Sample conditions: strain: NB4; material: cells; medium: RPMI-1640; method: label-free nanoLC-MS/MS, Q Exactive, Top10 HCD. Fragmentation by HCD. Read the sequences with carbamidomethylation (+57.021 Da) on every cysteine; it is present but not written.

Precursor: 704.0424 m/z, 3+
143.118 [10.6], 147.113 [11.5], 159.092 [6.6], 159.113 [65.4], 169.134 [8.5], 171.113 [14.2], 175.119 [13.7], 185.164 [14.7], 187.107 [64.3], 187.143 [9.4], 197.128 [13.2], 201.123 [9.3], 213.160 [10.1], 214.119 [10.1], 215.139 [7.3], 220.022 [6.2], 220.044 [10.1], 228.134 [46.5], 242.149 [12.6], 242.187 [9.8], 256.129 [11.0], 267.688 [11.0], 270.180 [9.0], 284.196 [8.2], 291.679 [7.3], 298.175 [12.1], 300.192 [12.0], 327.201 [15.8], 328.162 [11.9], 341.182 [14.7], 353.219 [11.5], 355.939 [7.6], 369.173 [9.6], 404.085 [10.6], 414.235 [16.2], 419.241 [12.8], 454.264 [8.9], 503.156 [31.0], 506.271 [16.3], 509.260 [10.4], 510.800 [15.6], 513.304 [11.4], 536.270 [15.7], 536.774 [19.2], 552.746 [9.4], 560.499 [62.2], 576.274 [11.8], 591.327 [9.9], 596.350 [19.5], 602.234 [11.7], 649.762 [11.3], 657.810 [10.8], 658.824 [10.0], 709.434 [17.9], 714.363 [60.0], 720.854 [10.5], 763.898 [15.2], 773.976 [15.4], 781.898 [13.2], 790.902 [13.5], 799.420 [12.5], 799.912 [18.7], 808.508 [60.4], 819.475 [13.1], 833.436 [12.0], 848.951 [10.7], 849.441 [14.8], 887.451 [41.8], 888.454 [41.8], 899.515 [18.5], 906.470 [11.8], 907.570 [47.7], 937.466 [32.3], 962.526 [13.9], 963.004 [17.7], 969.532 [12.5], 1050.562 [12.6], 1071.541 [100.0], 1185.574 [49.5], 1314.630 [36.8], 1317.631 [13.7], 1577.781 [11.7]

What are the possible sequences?
SVLNVAVLENPSPFHSPFR
Assignment confidence: 99%
Next best: none close

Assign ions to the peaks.
a2 = 159.113, y1 = 175.119, b2 = 187.107, int(VAV) = 270.180, int(AVL) = 284.196, b3 = 300.192, int(VLN) = 327.201, b4 = 414.235, y3 = 419.241, y4 = 506.271, b5 = 513.304, y9++ = 536.270, y9++ iso1 = 536.774, y11++ = 657.810, y12++ = 714.363, y13++ = 763.898, y14-NH3++ = 790.902, y14++ = 799.420, y15++ = 848.951, y7 = 887.451, y7 iso1 = 888.454, y17++ = 962.526, y9 = 1071.541, y10 = 1185.574, y11 = 1314.630

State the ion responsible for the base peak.
The signal at m/z 1071.541 corresponds to y9, namely the last 9 residues (PSPFHSPFR), charge 1+.

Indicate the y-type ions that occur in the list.
y1, y3, y4, y7, y9, y10, y11, y12, y13, y14, y15 and y17.